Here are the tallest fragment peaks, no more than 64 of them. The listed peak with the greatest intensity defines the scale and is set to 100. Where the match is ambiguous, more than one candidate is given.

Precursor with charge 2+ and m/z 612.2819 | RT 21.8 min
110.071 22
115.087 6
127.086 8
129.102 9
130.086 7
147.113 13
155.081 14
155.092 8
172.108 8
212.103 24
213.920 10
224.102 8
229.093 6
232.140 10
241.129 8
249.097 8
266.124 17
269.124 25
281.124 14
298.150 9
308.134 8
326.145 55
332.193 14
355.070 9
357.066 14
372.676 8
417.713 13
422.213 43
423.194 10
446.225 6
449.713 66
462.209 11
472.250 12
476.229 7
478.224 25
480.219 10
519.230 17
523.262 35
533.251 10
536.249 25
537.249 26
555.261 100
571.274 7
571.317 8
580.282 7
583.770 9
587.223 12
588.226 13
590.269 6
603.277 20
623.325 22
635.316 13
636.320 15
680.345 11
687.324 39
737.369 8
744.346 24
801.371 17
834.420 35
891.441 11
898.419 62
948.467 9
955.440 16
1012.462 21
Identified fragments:
127.086  internal-GP-CO
155.081  internal-GP
212.103  b3
232.140  y2
241.129  a4
269.124  b4
298.150  a5
308.134  b5-H2O
326.145  b5
372.676  y8++
417.713  y10-CH4SO++
423.194  b6
446.225  y11-CH4SO++
449.713  y10++
462.209  b7-H2O
476.229  y4
478.224  y11++
480.219  b7
519.230  b8-H2O
523.262  y13-CH4SO++
533.251  y5
555.261  y13++
580.282  p-CH4SO++
583.770  y14++
590.269  y6
603.277  p-H2O++
623.325  y7-CH4SO
680.345  y8-CH4SO
687.324  y7
737.369  y9-CH4SO
744.346  y8
801.371  y9
834.420  y10-CH4SO
891.441  y11-CH4SO
898.419  y10
948.467  y12-CH4SO
955.440  y11
1012.462  y12
Assignment: GGPGGPGGPGGPM[+15.9949]GR
Confidence: very strong
Alternative assignments: none found
PTMs: oxidation on M13 | Formula: C49H78N18O17S | Monoisotopic mass: 1222.5513 Da | Intensity explained: 70% | Cleavages seen: 12 of 14 | Protein match: RNA-binding protein EWS (Ewsr1, Q61545) | Position in protein: 471-485 | Protein's organism: Mus musculus | Order not fixed by the main ion series: P12-M13, G14-R15

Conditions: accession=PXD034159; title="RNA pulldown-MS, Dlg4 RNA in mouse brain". The sample was sourced from Mus musculus. Sample conditions: material: brain lysate; extract: RNA pulldown eluate (biotin elution). Proteins were cut into peptides with trypsin. Instrument: Q Exactive HF.